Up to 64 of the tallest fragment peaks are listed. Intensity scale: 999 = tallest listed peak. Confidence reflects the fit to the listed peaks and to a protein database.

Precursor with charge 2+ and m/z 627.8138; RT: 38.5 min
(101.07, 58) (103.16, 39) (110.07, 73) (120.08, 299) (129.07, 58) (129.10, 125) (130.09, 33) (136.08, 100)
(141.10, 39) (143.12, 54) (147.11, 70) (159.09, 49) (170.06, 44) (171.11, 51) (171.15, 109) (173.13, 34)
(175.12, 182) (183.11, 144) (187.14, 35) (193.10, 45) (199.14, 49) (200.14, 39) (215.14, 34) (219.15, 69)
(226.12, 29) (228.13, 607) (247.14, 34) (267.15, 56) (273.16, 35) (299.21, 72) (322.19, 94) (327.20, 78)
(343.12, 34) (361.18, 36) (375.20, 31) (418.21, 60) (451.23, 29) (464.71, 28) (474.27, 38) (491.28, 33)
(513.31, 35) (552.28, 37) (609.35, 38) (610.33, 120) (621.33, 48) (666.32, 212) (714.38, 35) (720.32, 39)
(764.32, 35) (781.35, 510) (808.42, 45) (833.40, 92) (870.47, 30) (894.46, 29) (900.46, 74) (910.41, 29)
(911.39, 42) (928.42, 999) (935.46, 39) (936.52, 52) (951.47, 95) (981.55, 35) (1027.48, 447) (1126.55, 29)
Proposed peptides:
- GAVVFDNTEFR	90%
Formula: C56H83N15O18; Theoretical neutral mass: 1253.6041 Da; Explained intensity: 68%; Bonds covered: 9 of 10; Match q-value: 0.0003
Ion assignments:
(101.07, 58)(a2) (103.16, 39)(none) (110.07, 73)(none) (120.08, 299)(imm F) (129.07, 58)(b2) (129.10, 125)(none) (130.09, 33)(none) (136.08, 100)(none)
(141.10, 39)(none) (143.12, 54)(AV-CO internal) (147.11, 70)(none) (159.09, 49)(none) (170.06, 44)(none) (171.11, 51)(AV internal) (171.15, 109)(VV-CO internal) (173.13, 34)(none)
(175.12, 182)(y1) (183.11, 144)(none) (187.14, 35)(none) (193.10, 45)(none) (199.14, 49)(VV internal) (200.14, 39)(a3) (215.14, 34)(none) (219.15, 69)(VF-CO internal)
(226.12, 29)(none) (228.13, 607)(b3) (247.14, 34)(VF internal) (267.15, 56)(none) (273.16, 35)(none) (299.21, 72)(a4) (322.19, 94)(y2) (327.20, 78)(b4)
(343.12, 34)(none) (361.18, 36)(none) (375.20, 31)(none) (418.21, 60)(none) (451.23, 29)(y3) (464.71, 28)(y7^2) (474.27, 38)(b5) (491.28, 33)(none)
(513.31, 35)(none) (552.28, 37)(y4) (609.35, 38)(none) (610.33, 120)(none) (621.33, 48)(none) (666.32, 212)(y5) (714.38, 35)(none) (720.32, 39)(none)
(764.32, 35)(y6-NH3) (781.35, 510)(y6) (808.42, 45)(none) (833.40, 92)(none) (870.47, 30)(none) (894.46, 29)(none) (900.46, 74)(none) (910.41, 29)(y7-H2O)
(911.39, 42)(y7-NH3) (928.42, 999)(y7) (935.46, 39)(none) (936.52, 52)(none) (951.47, 95)(none) (981.55, 35)(none) (1027.48, 447)(y8) (1126.55, 29)(y9)

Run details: Digestion protease: trypsin. Instrument: Orbitrap Exploris 480, HCD.